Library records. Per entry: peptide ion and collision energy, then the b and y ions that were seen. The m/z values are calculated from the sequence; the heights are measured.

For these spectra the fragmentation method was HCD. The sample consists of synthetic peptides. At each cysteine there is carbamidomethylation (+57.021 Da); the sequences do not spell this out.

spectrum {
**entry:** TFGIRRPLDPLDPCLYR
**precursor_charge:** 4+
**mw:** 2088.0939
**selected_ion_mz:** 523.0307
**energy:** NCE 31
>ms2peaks
175.1190 [14.00] [y1] 249.1234 [4.00] [b2] 338.1823 [18.01] [y2] 352.8698 [2.00] [b9+++] 354.6785 [58.01] [y5++] 366.2192 [1.00] [b6++]
412.1920 [2.00] [y6++] 451.2664 [35.01] [y3] 471.2876 [3.00] [b8++] 517.2604 [1.00] [y8++] 528.8011 [100.00] [b9++] 575.3300 [2.00] [b5]
577.3275 [38.99] [b10++] 611.2970 [31.01] [y4] 633.8695 [18.99] [b11++] 679.8423 [2.00] [y11++] 691.3830 [99.02] [b12++] 708.3497 [38.99] [y5]
739.9094 [7.00] [b13++] 819.9247 [3.00] [b14++] 823.3767 [3.00] [y6]
}

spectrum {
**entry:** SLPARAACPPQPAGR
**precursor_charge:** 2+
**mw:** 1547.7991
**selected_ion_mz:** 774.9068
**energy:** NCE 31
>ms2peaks
175.1190 [79.79] [y1] 201.1234 [21.28] [b2] 232.1404 [8.51] [y2] 400.2303 [43.63] [y4] 525.3143 [27.66] [b5] 590.8038 [9.58] [y11++]
596.3515 [7.45] [b6] 667.3886 [11.70] [b7] 674.8488 [58.50] [y13++] 722.3944 [100.00] [y7] 731.3908 [8.51] [y14++] 827.4193 [65.97] [b8]
882.4250 [32.98] [y8] 924.4720 [8.51] [b9] 953.4622 [25.54] [y9] 1024.4993 [61.72] [y10] 1149.5834 [64.89] [b11]
}

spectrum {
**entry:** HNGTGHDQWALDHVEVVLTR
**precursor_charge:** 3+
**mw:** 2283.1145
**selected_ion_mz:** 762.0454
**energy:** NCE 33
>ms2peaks
175.1190 [84.62] [y1] 252.1091 [92.29] [b2] 360.1464 [15.38] [b7++] 389.2507 [15.38] [y3] 424.1757 [38.45] [b8++] 476.7823 [38.45] [y8++]
517.2154 [15.38] [b9++] 552.7339 [15.38] [b10++] 587.3875 [23.07] [y5] 666.7894 [15.38] [b12++] 716.4301 [100.00] [y6] 815.4985 [61.52] [y7]
952.5574 [53.86] [y8] 1017.0136 [38.45] [y18++] 1067.5844 [61.52] [y9] 1074.0350 [15.38] [y19++] 1180.6685 [38.45] [y10] 1251.7056 [38.45] [y11]
1332.5715 [15.38] [b12]
}

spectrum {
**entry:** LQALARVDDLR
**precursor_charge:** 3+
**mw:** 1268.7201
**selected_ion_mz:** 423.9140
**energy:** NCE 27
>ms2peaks
175.1190 [4.00] [y1] 242.1499 [15.00] [b2] 288.2030 [79.98] [y2] 313.1870 [2.00] [b3] 387.2169 [1.00] [y6++] 403.2299 [4.00] [y3]
422.7354 [6.00] [y7++] 479.2774 [11.00] [y8++] 514.7960 [100.00] [y9++] 518.2569 [1.00] [y4] 578.8253 [49.00] [y10++] 617.3253 [2.00] [y5]
}